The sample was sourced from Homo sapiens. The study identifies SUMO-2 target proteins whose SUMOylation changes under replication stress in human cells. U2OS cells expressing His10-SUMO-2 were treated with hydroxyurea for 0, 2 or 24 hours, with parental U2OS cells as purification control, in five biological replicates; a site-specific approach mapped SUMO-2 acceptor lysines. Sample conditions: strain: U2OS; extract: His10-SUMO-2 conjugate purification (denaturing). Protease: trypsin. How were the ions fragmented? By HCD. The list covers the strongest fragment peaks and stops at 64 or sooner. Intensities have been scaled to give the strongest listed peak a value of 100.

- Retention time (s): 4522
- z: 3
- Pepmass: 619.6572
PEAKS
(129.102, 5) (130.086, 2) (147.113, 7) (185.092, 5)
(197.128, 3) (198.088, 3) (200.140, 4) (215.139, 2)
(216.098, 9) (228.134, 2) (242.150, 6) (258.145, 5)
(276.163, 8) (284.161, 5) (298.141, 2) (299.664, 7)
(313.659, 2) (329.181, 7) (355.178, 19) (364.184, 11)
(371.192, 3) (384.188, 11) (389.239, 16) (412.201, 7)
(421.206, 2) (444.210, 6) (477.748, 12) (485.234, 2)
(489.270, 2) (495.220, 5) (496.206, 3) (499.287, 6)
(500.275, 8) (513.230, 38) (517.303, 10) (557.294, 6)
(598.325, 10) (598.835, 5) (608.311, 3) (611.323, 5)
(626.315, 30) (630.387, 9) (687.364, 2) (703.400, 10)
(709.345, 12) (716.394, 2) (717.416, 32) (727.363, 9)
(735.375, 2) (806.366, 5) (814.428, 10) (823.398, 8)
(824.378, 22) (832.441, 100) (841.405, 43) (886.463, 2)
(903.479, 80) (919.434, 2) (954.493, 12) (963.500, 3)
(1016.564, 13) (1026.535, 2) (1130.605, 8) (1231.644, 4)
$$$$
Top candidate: PSAQEITNLADSLQLEK
Chance of being right: 0.99
Precursor mass error: -1.6 ppm
Explained intensity: 81%
Source protein: POU domain, class 3, transcription factor 3 (POU3F3, P20264)
Neutral mass: 1855.950 Da
Residues whose order the peaks leave open: P1-S2, A3-Q4, L15-E16
What each peak is:
147.113: y1
389.239: y3
517.303: y4
630.387: y5
717.416: y6
832.441: y7
903.479: y8
1016.564: y9
1130.605: y10
1231.644: y11
185.092: b2
384.188: b4
513.230: b5
626.315: b6
727.363: b7
841.405: b8
954.493: b9
129.102: y1-H2O
130.086: y1-NH3
258.145: y2-H2O
499.287: y4-H2O
500.275: y4-NH3
814.428: y7-H2O
557.294: y10-NH3²⁺
495.220: b5-H2O
496.206: b5-NH3
709.345: b7-H2O
823.398: b8-H2O
824.378: b8-NH3
228.134: a3
485.234: a5
197.128: internal IT-H2O
198.088: internal TN-H2O
215.139: internal IT
216.098: internal TN
242.150: internal LQ
329.181: internal ITN
371.192: internal QEI
444.210: internal DSLQ